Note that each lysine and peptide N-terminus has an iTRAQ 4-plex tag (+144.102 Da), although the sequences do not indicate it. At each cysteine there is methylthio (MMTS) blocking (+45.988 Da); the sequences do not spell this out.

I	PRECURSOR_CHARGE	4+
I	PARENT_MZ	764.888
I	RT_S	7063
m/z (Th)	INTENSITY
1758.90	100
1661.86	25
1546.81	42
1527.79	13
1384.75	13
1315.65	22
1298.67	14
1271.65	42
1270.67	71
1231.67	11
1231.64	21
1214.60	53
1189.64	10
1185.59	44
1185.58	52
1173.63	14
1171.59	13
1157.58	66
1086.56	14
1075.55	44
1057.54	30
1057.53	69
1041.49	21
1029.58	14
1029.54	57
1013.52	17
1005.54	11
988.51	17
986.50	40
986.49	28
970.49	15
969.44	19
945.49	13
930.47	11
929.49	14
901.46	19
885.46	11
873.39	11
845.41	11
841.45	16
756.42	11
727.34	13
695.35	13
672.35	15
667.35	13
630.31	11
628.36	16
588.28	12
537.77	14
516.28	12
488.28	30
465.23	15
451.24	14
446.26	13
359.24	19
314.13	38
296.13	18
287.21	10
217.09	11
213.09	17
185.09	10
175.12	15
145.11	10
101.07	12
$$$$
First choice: AHRGESFGAQIPDTITPEFVRDEIAR (high)
Mods: only the fixed ones; Chemical formula: C131[13C]3H210N39[15N]O42; Theoretical neutral mass: 3055.5597 Da; Share of listed intensity explained: 50%; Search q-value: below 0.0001; Source protein: Phosphomethylpyrimidine synthase (thiC, B5EQ61); Position in protein: 178-203; Observed mass: 3055.523 Da; Stretches of unproven order: A1-F7, T14-T16, P17-E18, F19-D22, I24-A25
Fragment assignments:
  145.11 intact tag
  175.12 y1
  314.13 int. PDT
  359.24 y3
  465.23 b7²⁺
  488.28 y4
  516.28 y13³⁺
  667.35 y17³⁺
  841.45 y7-NH3
  986.49 b8
  988.51 y8-NH3
  1005.54 y8
  1029.54 a9
  1057.53 b9
  1185.59 b10
  1214.60 y10-NH3
  1231.64 y10
  1270.67 a11
  1298.67 b11
  1315.65 y11-NH3
  1546.81 y13
  1661.86 y14
  1758.90 y15

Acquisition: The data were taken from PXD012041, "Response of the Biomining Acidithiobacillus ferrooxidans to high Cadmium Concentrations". The sample comes from Acidithiobacillus ferrooxidans ATCC 53993. Recorded for this sample: strain: ATCC 53993; material: cells; itraq mix: control (114), adapted to 100 mM CdSO4 (115), 60 min shock in 75 mM CdSO4 (116). Protease for the digest: trypsin. Measurements were performed with TripleTOF 5600 as the instrument.